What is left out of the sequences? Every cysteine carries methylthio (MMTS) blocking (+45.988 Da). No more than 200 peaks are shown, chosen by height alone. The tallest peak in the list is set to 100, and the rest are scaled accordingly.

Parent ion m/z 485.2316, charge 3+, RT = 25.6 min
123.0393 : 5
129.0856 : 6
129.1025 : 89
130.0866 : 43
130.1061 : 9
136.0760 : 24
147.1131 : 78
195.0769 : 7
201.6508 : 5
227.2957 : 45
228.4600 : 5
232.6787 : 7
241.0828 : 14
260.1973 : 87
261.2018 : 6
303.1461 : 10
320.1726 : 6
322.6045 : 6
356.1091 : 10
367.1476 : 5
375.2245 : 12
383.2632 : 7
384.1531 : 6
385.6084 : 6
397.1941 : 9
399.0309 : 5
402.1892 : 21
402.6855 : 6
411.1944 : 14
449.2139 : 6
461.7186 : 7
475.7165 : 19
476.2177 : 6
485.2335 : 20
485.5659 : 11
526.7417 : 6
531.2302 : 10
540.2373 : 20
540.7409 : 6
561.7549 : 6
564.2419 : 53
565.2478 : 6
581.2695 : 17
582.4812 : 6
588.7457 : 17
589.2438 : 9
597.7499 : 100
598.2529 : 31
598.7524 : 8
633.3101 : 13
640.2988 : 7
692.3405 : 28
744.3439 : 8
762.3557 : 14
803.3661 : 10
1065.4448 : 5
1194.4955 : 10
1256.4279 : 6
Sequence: YREDKEEEDIK [0.99]
Error: -0.2 ppm
Explained intensity: 79%
Backbone bonds with an ion: 9 of 10
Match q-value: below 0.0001
What each peak is:
147.1131 y1
260.1973 y2
375.2245 y3
633.3101 y5
762.3557 y6
320.1726 b2
449.2139 b3
564.2419 b4
692.3405 b5
411.1944 b6²⁺
475.7165 b7²⁺
540.2373 b8²⁺
1194.4955 b9
597.7499 b9²⁺
129.1025 y1-H2O
130.0866 y1-NH3
744.3439 y6-H2O
303.1461 b2-NH3
803.3661 b6-H2O
402.1892 b6-H2O²⁺
531.2302 b8-H2O²⁺
588.7457 b9-H2O²⁺
485.2335 parent³⁺
136.0760 Y immonium
130.1061 y1-H2O+i
261.2018 y2+i
476.2177 b7²⁺+i
485.5659 parent³⁺+i
540.7409 b8²⁺+i
565.2478 b4+i
589.2438 b9-H2O²⁺+i
598.2529 b9²⁺+i
598.7524 b9²⁺+2i

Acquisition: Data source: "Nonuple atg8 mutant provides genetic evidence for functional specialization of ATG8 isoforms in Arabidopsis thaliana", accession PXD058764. Source species: Arabidopsis thaliana. Sample conditions: strain: Col-0; material: seedlings, 7-day-old; extract: streptavidin pull-down of biotinylated proteins, on-bead trypsin digest. The protease here was trypsin. How were the spectra acquired? On Orbitrap Exploris 480, using HCD.